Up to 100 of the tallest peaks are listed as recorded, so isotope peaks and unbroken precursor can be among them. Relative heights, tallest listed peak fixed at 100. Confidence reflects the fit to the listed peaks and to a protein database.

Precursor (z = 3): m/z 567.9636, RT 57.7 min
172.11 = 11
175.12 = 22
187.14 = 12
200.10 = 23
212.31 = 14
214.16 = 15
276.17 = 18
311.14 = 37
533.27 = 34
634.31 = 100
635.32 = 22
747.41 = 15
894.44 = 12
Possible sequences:
1) QAQILADGGTITQETR (90%)
Molecular formula: C70H120N22O27; Monoisotopic mass: 1700.8693 Da; Error: -0.2 ppm; Share of listed intensity explained: 84%; Bond coverage: 6 of 15; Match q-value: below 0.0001; Source protein: Aspartyl/glutamyl-tRNA(Asn/Gln) amidotransferase subunit B (gatB, A0AAJ5VEL0); Location: 263-278; Stretches of unproven order: Q1-A2, Q3-T10, Q13-E14
Marked peaks:
175.12: y1
276.17: y2
533.27: y4
634.31: y5
747.41: y6
200.10: b2
311.14: b3-NH3
172.11: a2
635.32: y5 M+1

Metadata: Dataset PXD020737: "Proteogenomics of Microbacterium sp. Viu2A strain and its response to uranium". Origin (species): Microbacterium sp. The sample: strain: Viu2A. The proteins were cleaved with trypsin. The measurements were made on Q Exactive HF.